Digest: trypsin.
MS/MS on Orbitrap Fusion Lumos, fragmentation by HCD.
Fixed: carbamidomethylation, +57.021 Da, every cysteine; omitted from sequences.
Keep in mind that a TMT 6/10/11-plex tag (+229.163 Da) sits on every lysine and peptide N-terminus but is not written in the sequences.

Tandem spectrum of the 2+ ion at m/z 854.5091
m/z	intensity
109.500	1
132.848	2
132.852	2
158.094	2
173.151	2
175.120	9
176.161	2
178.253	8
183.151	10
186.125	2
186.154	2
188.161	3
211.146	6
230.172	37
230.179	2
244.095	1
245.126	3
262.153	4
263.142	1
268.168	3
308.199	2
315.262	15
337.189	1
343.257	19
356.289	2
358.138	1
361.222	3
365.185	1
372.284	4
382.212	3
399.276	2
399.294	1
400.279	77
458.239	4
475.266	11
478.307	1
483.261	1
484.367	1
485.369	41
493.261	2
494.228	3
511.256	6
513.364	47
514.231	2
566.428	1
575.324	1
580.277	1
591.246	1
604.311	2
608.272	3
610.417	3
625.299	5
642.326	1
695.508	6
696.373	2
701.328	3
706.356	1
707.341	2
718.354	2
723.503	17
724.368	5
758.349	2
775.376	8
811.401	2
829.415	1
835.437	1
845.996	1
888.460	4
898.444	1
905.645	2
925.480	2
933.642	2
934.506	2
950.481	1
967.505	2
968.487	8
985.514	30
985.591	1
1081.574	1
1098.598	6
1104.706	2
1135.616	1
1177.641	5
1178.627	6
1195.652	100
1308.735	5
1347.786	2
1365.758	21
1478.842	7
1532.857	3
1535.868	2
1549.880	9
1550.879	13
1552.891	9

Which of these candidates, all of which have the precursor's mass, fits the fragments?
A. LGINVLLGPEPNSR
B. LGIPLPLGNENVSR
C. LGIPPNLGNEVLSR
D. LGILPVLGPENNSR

Result: B, LGIPLPLGNENVSR. Matching the b and y ions to the spectrum gives 8 for A, 22 for B, 10 for C and 11 for D.

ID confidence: 0.99
Peak labels:
y11+ 1195.652
b2+ 400.279
b3+ 513.364
a3+ 485.369
whole tag 230.172
y9+ 985.514
y13+ 1365.758
b1+ 343.257
b5+ 723.503
a1+ 315.262
y4+ 475.266
int(IP-CO) 183.151
y1+ 175.120
y9-NH3+ 968.487
y7+ 775.376
y11-NH3+ 1178.627
int(PLGNE) 511.256
int(IP) 211.146
a5+ 695.508
y10+ 1098.598
y11-H2O+ 1177.641
int(PLGNEN) 625.299
y12+ 1308.735
a2+ 372.284
y4-NH3+ 458.239
y8+ 888.460
y2+ 262.153
int(PLGN) 382.212
int(GIP) 268.168
y2-NH3+ 245.126
y3+ 361.222
b4+ 610.417
y6-NH3+ 701.328
y1-NH3+ 158.094
b7+ 933.642
int(PLP) 308.199
y5+ 604.311
y6+ 718.354
y9-H2O+ 967.505
y9++ 493.261
y7-NH3+ 758.349
a7+ 905.645
b9+ 1104.706
b11+ 1347.786
int(NE) 244.095
precursor-NH3++ 845.996
y10-NH3+ 1081.574
int(NEN) 358.138
int(PLPLG) 478.307